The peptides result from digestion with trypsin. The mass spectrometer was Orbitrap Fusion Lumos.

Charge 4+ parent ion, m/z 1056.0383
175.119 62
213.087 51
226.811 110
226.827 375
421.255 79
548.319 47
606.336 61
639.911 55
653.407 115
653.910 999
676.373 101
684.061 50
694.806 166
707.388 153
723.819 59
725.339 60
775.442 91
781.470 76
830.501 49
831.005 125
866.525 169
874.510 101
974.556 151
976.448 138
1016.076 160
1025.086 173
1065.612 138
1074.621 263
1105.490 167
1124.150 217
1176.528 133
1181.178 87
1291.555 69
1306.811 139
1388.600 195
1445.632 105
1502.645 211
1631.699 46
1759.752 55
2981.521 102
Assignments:
| m/z | ion |
|---|---|
| 175.119 | y1 |
| 421.255 | y3 |
| 606.336 | y5 |
| 707.388 | y6 |
| 976.448 | y9 |
| 1105.490 | y10 |
| 1176.528 | y11 |
| 1291.555 | y12 |
| 1388.600 | y13 |
| 694.806 | y13++ |
| 1445.632 | y14 |
| 1502.645 | y15 |
| 1631.699 | y16 |
| 1759.752 | y18 |
| 548.319 | b2 |
| 676.373 | b3 |
| 775.442 | b4 |
| 874.510 | b5 |
| 1306.811 | b6 |
| 653.910 | b6++ |
| 781.470 | b9++ |
| 831.005 | b10++ |
| 866.525 | b11++ |
| 974.556 | b13++ |
| 1025.086 | b14++ |
| 1074.621 | b15++ |
| 1124.150 | b16++ |
| 1181.178 | b17++ |
| 1016.076 | b14-H2O++ |
| 1065.612 | b15-H2O++ |
| 213.087 | PD internal |
Proposed peptide: [TMTpro]-GWQVVK[TMTpro]PGTVATDTVVNTGAEGGPDAEN[Ammonia-loss]GDTGQFVR
Match confidence: 70%
Precursor neutral mass: 4220.124 Da